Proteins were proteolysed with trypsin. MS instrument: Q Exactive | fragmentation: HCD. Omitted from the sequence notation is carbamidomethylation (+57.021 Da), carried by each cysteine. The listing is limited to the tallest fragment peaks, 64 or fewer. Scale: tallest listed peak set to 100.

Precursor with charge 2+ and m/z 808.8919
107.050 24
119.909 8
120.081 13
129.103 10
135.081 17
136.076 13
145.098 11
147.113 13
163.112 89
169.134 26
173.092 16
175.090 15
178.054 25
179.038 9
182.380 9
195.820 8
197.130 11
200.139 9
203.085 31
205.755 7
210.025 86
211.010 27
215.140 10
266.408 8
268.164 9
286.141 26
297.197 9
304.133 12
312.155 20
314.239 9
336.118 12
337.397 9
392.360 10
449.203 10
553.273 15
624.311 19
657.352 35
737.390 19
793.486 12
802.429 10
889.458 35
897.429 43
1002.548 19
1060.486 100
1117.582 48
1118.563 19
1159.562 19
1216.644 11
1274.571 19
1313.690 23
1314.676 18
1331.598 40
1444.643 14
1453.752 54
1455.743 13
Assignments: 553.27 = y4, 624.31 = y5, 737.39 = y6, 897.43 = y7, 1060.49 = y8, 1159.56 = y9, 1274.57 = y10, 1331.60 = y11, 173.09 = b2, 268.16 = b3-H2O, 145.10 = a2, 286.14 = LGD internal, 136.08 = immonium Y
Suggested sequence: ATLGDVYCIAQSYR, secure, 99%
Mods: only the fixed ones
Chemical formula: C70H109N19O23S
Calculated monoisotopic mass: 1615.7664 Da
Matched intensity: 29%
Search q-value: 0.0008
Residues whose order the peaks leave open: A1-T2, Q11-R14